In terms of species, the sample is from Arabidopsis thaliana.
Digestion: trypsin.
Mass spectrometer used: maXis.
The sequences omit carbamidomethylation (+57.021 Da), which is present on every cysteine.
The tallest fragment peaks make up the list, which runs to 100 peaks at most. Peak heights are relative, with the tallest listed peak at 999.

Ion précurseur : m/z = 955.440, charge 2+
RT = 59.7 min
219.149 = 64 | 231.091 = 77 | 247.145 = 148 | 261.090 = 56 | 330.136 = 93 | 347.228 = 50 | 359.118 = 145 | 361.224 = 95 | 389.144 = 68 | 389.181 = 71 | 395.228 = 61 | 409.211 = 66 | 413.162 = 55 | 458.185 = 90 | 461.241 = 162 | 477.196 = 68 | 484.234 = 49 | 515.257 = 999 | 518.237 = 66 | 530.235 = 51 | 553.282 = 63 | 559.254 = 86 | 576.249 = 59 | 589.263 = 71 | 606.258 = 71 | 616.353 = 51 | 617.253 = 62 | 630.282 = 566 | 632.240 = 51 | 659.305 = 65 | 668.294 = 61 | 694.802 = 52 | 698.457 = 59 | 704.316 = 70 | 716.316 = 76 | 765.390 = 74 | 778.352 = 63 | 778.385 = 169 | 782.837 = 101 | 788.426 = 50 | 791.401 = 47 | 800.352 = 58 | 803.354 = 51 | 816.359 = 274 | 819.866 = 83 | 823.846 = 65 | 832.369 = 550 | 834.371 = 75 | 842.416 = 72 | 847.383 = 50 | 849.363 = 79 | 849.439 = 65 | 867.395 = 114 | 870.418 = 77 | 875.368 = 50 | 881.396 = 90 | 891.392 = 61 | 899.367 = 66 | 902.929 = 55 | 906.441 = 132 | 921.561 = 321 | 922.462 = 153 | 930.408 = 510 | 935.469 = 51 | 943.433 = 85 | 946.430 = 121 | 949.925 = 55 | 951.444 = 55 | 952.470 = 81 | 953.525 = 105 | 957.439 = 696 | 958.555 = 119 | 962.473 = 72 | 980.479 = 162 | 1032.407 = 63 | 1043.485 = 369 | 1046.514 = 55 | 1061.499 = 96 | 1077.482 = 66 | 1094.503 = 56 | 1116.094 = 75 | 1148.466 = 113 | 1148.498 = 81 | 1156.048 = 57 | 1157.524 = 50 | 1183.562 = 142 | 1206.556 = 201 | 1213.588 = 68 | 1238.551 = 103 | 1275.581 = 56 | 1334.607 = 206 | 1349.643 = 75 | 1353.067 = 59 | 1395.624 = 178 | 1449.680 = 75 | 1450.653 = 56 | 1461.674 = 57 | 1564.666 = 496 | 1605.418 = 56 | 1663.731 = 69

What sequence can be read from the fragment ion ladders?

In neutral form, the 2+ precursor at m/z 955.440 has a mass of 1908.865 Da.

The y ladder begins at 19.018 (water plus a proton) and is read from the C-terminus:
y 515.257: +496.239 = an unresolved gap
y 630.282: +115.025 = D
y 816.359: +186.077 = W
y 930.408: +114.049 = N
y 1043.485: +113.077 = L/I
y 1206.556: +163.071 = Y
y 1334.607: +128.051 = Q
y 1564.666: +230.059 = a gap consistent with D + D
y 1663.731: +99.065 = V
Final y -> MH+: 246.14 = a gap consistent with F + V

b series, read from the N-terminus, starting from a proton (1.007):
b2 247.145: +246.138 = a gap consistent with F + V
b4 461.241: +214.096 = a gap consistent with D + V
b6 704.316: +243.075 = a gap consistent with D + Q, or E + N
b7 867.395: +163.079 = Y
b8 980.479: +113.084 = L/I
b9 1094.503: +114.024 = N
b11 1395.624: +301.121 = a gap consistent with D + W
From the last b ion to the whole peptide (MH+ - H2O): 496.24 = an unresolved gap

Between the cleavages of b 461.241 and y 1564.666, by the precursor mass: 115.03 = a gap consistent with D
Between the cleavages of b 461.241 and y 1334.607, by the precursor mass: 115.03 = D

These steps get as far as (246.138 Da)V(115.03 Da)DQYLNWD(496.239 Da), leaving the gaps open. Leu and Ile weigh the same, so both are written L.

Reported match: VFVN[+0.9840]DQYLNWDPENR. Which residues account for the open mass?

Gap 246.138 -> VF (246.137)
Gap 115.03 -> N[+0.9840] (115.027)
Gap 496.239 -> PENR (496.239)
Calculated mass 1908.864 Da; observed 1908.865 Da.

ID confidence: almost certain
Assigned peaks: 515.257 -> y4+, 630.282 -> y5+, 832.369 -> y13++, 930.408 -> y7+, 1564.666 -> y12+, 1043.485 -> y8+, 816.359 -> y6+, 1334.607 -> y10+, 1206.556 -> y9+, 1395.624 -> b11+, 461.241 -> b4+, 980.479 -> b8+, 247.145 -> b2+, 359.118 -> internal-N[+0.9840]DQ, 946.430 -> precursor-H2O++, 867.395 -> b7+, 782.837 -> y12++, 458.185 -> internal-VN[+0.9840]DQ, 849.363 -> b7-H2O+, 716.316 -> y11-H2O++, 962.473 -> b8-H2O+, 704.316 -> b6+, 1663.731 -> y13+, 477.196 -> internal-FVN[+0.9840]D, 1077.482 -> b9-NH3+, 823.846 -> y13-NH3++, 659.305 -> y10-NH3++, 219.149 -> a2+, 1094.503 -> b9+